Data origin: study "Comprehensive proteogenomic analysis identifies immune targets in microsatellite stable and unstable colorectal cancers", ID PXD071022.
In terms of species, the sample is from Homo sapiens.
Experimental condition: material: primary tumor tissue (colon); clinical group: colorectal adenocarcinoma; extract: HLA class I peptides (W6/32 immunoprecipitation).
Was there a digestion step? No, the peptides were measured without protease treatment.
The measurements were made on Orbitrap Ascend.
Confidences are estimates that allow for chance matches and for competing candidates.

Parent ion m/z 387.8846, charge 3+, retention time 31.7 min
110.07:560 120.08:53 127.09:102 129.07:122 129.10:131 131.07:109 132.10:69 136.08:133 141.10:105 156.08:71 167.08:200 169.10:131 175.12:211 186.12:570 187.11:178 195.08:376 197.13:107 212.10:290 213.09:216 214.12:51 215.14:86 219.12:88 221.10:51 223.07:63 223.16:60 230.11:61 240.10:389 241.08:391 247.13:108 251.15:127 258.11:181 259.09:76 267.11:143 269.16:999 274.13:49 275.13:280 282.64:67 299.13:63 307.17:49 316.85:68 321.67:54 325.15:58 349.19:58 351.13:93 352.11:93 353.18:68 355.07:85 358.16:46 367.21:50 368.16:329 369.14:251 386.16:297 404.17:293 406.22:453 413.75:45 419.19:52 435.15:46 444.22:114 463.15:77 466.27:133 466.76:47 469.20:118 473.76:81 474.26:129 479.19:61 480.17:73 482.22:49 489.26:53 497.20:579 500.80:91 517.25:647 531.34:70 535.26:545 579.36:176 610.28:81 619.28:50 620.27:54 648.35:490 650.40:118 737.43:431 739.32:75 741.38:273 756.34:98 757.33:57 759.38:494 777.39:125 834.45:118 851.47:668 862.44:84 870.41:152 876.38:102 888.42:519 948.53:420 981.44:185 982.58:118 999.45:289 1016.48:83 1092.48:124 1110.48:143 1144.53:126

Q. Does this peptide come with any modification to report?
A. No modifications to list.

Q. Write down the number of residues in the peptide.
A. Peptide length = 10 residues.

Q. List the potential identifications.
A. NVPNSAIYKR (99%)

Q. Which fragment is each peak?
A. 851.47 (y7); 186.12 (a2); 737.43 (y6); 948.53 (y8); 175.12 (y1); 579.36 (y4); 136.08 (Y immonium); 466.27 (y3); 650.40 (y5); 834.45 (y7-NH3); 316.85 (y8³⁺); 214.12 (b2)
Further peaks fit a co-eluting peptide: QEQEIEHHL, 3+, precursor 388.19. Ions: 132.10 (y1); 258.11 (b2); 269.16 (y2); 406.22 (y3); 535.26 (y4); 648.35 (y5); 777.39 (y6)